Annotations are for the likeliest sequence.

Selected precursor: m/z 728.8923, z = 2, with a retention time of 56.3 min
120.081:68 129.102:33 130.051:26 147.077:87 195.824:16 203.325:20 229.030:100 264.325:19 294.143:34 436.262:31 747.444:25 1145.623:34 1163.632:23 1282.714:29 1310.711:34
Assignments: [(120.081, "immonium F"), (130.051, "y1-NH3+"), (147.077, "y1+"), (294.143, "y2+"), (436.262, "b4+"), (747.444, "b7+"), (1145.623, "b11-H2O+"), (1163.632, "b11+"), (1282.714, "a12+"), (1310.711, "b12+")]
Best hit: KGIHPTIISESFQ 90%
PTMs: none; Chemical formula: C66H105N17O20; Calculated monoisotopic mass: 1455.7722 Da; Mass error: -1.5 ppm; Bonds covered: 4 of 12; From protein: T-complex protein 1 subunit delta (CCT4, P50991); Residues: 126-138; Taxon: Homo sapiens; Measured neutral mass: 1455.770 Da; Order not fixed by the main ion series: K1-H4, P5-I7, I8-S11

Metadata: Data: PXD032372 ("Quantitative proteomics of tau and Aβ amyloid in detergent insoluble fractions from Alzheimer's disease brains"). The sample originates from Homo sapiens. Protease used: Lys-N. The instrument in this experiment was Orbitrap Eclipse; ions were fragmented by HCD.